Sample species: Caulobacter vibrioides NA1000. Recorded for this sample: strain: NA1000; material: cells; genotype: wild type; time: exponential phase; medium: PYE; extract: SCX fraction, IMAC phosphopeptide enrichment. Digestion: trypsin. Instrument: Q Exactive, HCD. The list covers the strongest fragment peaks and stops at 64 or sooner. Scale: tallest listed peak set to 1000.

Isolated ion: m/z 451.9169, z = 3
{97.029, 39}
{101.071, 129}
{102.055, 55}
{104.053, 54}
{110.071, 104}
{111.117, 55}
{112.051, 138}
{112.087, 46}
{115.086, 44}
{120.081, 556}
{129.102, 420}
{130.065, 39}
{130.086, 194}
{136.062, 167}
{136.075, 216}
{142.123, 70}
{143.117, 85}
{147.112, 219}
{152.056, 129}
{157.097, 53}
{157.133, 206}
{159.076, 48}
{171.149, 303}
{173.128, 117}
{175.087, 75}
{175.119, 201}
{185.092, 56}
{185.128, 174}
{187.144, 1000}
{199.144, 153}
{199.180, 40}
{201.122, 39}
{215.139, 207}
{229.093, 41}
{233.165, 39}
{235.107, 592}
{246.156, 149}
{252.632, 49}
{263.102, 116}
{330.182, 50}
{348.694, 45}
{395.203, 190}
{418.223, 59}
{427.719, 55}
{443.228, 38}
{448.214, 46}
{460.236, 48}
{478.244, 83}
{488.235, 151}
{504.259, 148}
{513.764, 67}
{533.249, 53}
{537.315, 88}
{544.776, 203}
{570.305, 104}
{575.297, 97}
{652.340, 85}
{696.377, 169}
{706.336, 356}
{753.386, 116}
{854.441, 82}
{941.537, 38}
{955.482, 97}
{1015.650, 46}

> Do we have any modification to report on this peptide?
No modification to report.

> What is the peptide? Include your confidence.
TILATTTDAYRK, 0.99

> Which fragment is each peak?
147.112: y1
537.315: y4
652.340: y5
753.386: y6
854.441: y7
427.719: y7++
955.482: y8
478.244: y8++
513.764: y9++
570.305: y10++
215.139: b2
129.102: y1-H2O
130.086: y1-NH3
187.144: a2
112.087: Imm-R-NH3
136.075: Imm-Y